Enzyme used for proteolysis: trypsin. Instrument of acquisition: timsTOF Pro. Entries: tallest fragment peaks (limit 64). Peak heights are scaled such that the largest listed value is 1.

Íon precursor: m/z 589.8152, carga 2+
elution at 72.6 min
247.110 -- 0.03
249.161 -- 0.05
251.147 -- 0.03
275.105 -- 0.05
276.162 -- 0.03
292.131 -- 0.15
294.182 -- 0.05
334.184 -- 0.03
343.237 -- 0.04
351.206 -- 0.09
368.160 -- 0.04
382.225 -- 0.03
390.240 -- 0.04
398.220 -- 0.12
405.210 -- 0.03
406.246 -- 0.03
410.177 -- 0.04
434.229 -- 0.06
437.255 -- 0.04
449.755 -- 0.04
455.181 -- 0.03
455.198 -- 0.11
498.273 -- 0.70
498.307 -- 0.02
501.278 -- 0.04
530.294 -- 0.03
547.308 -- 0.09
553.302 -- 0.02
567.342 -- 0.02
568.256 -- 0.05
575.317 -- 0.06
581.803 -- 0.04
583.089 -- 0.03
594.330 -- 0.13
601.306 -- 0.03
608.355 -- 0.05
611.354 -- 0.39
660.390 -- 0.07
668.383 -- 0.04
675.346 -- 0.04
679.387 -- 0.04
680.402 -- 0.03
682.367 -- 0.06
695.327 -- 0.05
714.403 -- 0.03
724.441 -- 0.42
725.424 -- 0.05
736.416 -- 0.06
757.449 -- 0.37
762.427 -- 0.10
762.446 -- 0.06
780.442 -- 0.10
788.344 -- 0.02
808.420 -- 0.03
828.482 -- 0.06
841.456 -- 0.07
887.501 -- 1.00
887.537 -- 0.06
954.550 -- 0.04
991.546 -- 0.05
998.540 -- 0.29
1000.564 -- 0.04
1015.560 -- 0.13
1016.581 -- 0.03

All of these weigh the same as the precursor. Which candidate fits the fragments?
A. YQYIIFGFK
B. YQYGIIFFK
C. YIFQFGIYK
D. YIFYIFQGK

The answer is A, YQYIIFGFK. Totals of matched b and y ions: 9 for A, 6 for B, 1 for C and 1 for D.

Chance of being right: 0.99
What each peak is: 275.105 [b2-NH3], 292.131 [b2], 294.182 [y2], 351.206 [y3], 390.240 [internal YII], 455.198 [b3], 498.273 [y4], 594.330 [y5-NH3], 611.354 [y5], 724.441 [y6], 887.501 [y7], 998.540 [y8-NH3], 1015.560 [y8]